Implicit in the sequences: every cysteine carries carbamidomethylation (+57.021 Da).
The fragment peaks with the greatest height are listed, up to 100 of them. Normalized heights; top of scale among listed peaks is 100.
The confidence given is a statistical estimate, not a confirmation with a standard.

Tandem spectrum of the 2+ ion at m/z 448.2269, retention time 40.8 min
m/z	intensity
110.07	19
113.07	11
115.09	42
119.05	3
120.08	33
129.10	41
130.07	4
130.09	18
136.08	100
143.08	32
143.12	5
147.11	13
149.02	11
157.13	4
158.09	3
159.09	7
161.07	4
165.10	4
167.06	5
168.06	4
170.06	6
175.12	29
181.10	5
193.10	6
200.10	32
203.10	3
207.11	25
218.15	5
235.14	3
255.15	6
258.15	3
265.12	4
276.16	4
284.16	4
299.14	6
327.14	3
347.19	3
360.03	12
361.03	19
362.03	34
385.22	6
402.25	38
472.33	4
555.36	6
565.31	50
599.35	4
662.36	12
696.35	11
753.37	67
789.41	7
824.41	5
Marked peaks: 175.12 y1, 402.25 y4, 565.31 y5, 696.35 y6, 753.37 y7, 824.41 y8, 143.08 b2, 200.10 b3, 158.09 y1-NH3, 385.22 y4-NH3, 115.09 a2, 136.08 Y immonium
Top hit: AAGMYGGLR (99%)
Precursor mass error: +1.2 ppm; Bond coverage: 6 of 8; Protein: Arginine biosynthesis bifunctional protein ArgJ, chloroplastic (LOC101265059, A0A3Q7HXI0); Taxon: Solanum lycopersicum; Order taken from the database: G6-L8

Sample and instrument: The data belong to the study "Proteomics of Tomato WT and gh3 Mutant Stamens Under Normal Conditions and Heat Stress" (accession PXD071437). The sample under study is from Solanum lycopersicum. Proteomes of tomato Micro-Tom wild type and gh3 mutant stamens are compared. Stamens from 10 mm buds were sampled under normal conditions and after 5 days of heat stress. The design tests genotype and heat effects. Sample conditions: strain: Micro-Tom; material: stamens from 10 mm floral buds. Enzyme: trypsin. The data come from Q Exactive.